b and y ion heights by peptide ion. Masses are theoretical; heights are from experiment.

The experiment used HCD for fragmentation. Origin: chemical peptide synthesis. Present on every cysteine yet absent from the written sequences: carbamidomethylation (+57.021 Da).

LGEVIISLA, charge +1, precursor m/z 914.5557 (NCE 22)
290.171	2	y3
300.155	4	b3
399.224	28	b4
403.255	7	y4
512.308	95	b5
516.339	13	y5
615.408	2	y6
625.392	100	b6
712.424	72	b7
825.508	79	b8

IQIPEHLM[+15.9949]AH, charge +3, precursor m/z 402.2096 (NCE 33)
156.077	100	y1
242.150	39	b2
312.650	27	y5(2+)
355.234	1	b3
374.149	23	y3
377.171	5	y6(2+)
425.697	75	y7(2+)
482.239	5	y8(2+)
487.233	25	y4
624.292	40	y5
753.335	13	y6
850.388	30	y7

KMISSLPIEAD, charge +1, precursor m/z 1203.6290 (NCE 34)
134.045	7	y1
260.143	6	b2
334.124	8	y3
373.227	28	b3
447.209	2	y4
460.259	16	b4
544.261	60	y5
547.291	31	b5
657.345	12	y6
660.375	100	b6
757.428	8	b7
870.512	14	b8
999.554	11	b9
1070.591	8	b10

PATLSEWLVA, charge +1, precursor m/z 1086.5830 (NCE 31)
270.145	100	b3
383.229	37	b4
470.261	23	b5
599.304	63	b6
785.383	83	b7
898.467	71	b8

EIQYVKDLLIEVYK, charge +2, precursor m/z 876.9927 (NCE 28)
147.113	33	y1
243.134	22	b2
310.176	100	y2
371.193	78	b3
409.245	44	y3
534.256	56	b4
538.287	44	y4
608.353	11	b10(2+)
633.324	33	b5
651.371	22	y5
672.874	22	b11(2+)
691.900	22	y11(2+)
755.929	78	y12(2+)
764.455	11	y6
812.471	33	y13(2+)
989.530	11	b8
992.566	56	y8
1102.614	33	b9
1120.661	89	y9
1215.698	11	b10
1219.730	44	y10
1344.741	22	b11
1382.793	44	y11
1443.809	22	b12
1510.852	11	y12

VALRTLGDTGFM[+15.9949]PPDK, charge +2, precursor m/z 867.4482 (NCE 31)
147.113	7	y1
171.113	1	b2
262.140	3	y2
359.193	11	y3
440.298	4	b4
456.245	100	y4
492.777	3	b10(2+)
566.311	1	b11(2+)
603.281	5	y5
639.829	1	b12(2+)
654.430	4	b6
711.451	1	b7
826.478	39	b8
908.418	10	y8
927.526	4	b9
984.547	12	b10
1080.467	1	y10
1131.616	21	b11
1278.651	42	b12

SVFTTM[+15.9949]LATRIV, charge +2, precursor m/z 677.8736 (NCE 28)
118.086	2	y1
187.108	100	b2
231.170	24	y2
334.176	49	b3
387.271	42	y3
410.241	7	y7(2+)
435.224	23	b4
460.765	31	y8(2+)
488.319	64	y4
511.289	11	y9(2+)
536.271	6	b5
559.356	88	y5
562.792	69	b10(2+)
584.823	69	y10(2+)
619.334	4	b11(2+)
672.440	61	y6
683.307	7	b6
796.391	7	b7
819.476	56	y7
867.428	6	b8
920.523	68	y8
968.476	2	b9
1021.571	72	y9
1124.577	21	b10
1168.639	53	y10
1237.661	3	b11

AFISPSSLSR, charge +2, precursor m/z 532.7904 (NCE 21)
219.113	82	b2
262.151	2	y2
323.680	28	y6(2+)
332.197	41	b3
367.196	11	y7(2+)
419.229	38	b4
423.738	31	y8(2+)
462.267	1	y4
497.272	6	y9(2+)
549.299	3	y5
646.352	83	y6
733.384	100	y7
846.468	51	y8

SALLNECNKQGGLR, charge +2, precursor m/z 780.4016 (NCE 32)
159.076	20	b2
175.119	13	y1
272.160	90	b3
345.224	5	y3
385.245	8	b4
402.246	31	y4
466.740	4	y8(2+)
499.287	4	b5
530.305	29	y5
531.261	4	y9(2+)
579.782	7	b10(2+)
588.283	32	y10(2+)
628.330	5	b6
636.804	6	b12(2+)
644.825	55	y11(2+)
658.399	14	y6
693.346	4	b13(2+)
701.367	45	y12(2+)
736.886	9	y13(2+)
932.473	45	y8
1030.499	2	b9
1061.516	42	y9
1158.557	32	b10
1175.559	100	y10
1272.600	6	b12
1288.643	34	y11
1401.727	5	y12